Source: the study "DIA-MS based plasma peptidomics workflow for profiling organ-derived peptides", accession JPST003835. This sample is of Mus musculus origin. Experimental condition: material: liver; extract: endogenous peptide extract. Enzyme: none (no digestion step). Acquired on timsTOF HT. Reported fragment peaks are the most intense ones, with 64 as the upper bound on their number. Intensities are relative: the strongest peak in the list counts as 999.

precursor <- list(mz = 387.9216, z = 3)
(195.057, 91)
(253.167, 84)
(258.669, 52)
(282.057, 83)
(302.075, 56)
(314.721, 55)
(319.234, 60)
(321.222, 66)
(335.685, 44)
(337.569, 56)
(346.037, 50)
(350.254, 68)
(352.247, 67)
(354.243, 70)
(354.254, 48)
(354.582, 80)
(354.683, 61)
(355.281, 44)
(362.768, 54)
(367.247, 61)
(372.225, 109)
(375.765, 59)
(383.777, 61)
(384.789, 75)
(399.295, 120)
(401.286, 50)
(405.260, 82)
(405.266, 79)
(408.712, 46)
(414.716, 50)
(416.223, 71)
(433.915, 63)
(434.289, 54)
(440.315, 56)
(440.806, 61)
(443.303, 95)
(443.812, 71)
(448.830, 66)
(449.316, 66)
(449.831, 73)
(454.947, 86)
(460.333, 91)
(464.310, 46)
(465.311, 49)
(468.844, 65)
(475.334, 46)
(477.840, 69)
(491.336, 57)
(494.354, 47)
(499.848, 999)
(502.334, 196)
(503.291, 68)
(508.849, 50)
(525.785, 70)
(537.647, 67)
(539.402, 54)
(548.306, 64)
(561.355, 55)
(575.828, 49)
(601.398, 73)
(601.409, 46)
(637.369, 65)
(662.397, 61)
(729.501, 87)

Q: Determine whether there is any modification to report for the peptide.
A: No, none.

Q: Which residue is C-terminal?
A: Threonine, symbol T.

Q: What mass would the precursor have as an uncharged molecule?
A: 1160.743 Da; that is (m/z − 1.00728) times 3.

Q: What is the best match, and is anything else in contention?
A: YLRKVIRLT (secure)

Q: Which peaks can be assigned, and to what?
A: 502.334 y4; 601.398 y5; 729.501 y6; 443.303 y7++; 499.848 y8++; 561.355 b4; 465.311 b7++; 372.225 y3-NH3; 434.289 y7-H2O++; 491.336 y8-NH3++; 416.223 b3-NH3; 405.260 a3

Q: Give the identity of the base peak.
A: m/z 499.848 is identified as y8++, representing the last 8 residues (LRKVIRLT), charge 2+.

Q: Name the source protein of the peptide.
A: Aldehyde oxidase 3 (Aox3, G3X982), residues 33 to 41.

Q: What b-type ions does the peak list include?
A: b4 and b7.

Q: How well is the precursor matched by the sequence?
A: m/z (calc) = 387.9204; error = +3.1 ppm.